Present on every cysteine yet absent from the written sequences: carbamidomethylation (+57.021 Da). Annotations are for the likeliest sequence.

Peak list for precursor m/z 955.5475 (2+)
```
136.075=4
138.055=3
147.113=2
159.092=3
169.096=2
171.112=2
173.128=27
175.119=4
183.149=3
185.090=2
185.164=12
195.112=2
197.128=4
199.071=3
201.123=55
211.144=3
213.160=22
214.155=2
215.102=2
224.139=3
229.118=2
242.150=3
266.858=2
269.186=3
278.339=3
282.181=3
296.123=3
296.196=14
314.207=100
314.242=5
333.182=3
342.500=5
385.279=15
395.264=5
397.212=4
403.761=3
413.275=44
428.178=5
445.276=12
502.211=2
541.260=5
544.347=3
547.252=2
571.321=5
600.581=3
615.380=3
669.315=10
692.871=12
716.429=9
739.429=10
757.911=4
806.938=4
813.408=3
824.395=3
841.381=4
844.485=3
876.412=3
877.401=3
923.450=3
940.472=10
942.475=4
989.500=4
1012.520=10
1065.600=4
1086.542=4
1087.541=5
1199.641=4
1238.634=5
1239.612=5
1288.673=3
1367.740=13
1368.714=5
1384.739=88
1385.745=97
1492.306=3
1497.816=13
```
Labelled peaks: 147.113 = y1 | 445.276 = y4 | 544.347 = y5 | 615.380 = y6 | 716.429 = y7 | 844.485 = y8 | 1384.739 = y13 | 692.871 = y13²⁺ | 1497.816 = y14 | 201.123 = b2 | 314.207 = b3 | 413.275 = b4 | 296.196 = b3-H2O | 395.264 = b4-H2O | 173.128 = a2 | 385.279 = a4 | 171.112 = internal-AV | 183.149 = internal-IP-CO | 185.090 = internal-PS | 185.164 = internal-VL-CO | 211.144 = internal-IP | 213.160 = internal-VL | 214.155 = internal-LQ-CO | 242.150 = internal-LQ | 428.178 = internal-PSEN | 541.260 = internal-PSENL | 669.315 = internal-PSENLQ | 1385.745 = y13 13C
Suggested sequence: TVLVIPSENLQTAVANIK
Confidence: 0.99
PTMs: none | Molecular formula: C85H148N22O27 | Share of listed intensity explained: 75% | Cleavages seen: 10 of 17 | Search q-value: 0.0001

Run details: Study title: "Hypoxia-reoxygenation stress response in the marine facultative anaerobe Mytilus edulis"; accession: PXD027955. Sampled organism(s): Mytilus edulis. Digestive gland mitochondria; Pro-Q Diamond phosphoprotein enrichment; short SDS-PAGE, in-gel reduction, alkylation, trypsin digestion, StageTip cleanup; nano-LC reversed phase ESI-MS/MS on Q Exactive Plus, label-free. Sample conditions: material: digestive gland mitochondria; extract: phosphoprotein enrichment; treatment: normoxic control. The digestion used trypsin.